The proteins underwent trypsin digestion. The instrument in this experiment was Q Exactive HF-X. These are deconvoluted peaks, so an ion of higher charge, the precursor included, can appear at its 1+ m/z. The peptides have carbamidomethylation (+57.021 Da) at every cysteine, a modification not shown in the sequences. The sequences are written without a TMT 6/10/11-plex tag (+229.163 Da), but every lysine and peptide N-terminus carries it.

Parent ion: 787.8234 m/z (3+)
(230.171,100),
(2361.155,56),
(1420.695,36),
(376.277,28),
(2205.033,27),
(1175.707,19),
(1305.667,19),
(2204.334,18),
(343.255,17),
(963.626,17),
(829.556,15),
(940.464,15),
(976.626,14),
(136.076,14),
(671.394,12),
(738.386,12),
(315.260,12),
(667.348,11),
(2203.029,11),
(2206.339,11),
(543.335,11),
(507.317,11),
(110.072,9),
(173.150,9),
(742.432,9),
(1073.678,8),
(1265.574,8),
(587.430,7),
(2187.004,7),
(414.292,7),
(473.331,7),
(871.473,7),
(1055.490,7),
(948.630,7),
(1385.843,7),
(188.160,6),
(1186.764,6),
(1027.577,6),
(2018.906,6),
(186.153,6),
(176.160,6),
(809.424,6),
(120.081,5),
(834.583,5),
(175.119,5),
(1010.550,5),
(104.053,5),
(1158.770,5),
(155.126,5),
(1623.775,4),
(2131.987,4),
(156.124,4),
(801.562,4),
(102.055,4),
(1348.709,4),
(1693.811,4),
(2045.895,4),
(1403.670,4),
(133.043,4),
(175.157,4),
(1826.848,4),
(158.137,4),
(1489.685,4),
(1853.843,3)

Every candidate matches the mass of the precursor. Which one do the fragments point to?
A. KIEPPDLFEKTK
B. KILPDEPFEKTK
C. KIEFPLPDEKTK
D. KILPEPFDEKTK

Candidate C. Matched ions (b and y): 5 for A, 4 for B, 10 for C and 4 for D.

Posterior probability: 99%
Explained peaks:
102.055 → imm(E)
120.081 → imm(F)
230.171 → whole tag
376.277 → y1
587.430 → b1
801.562 → a3
829.556 → b3
834.583 → y3
948.630 → a4
963.626 → y4
976.626 → b4
1073.678 → b5
1158.770 → a6
1175.707 → y6
1186.764 → b6
1385.843 → y8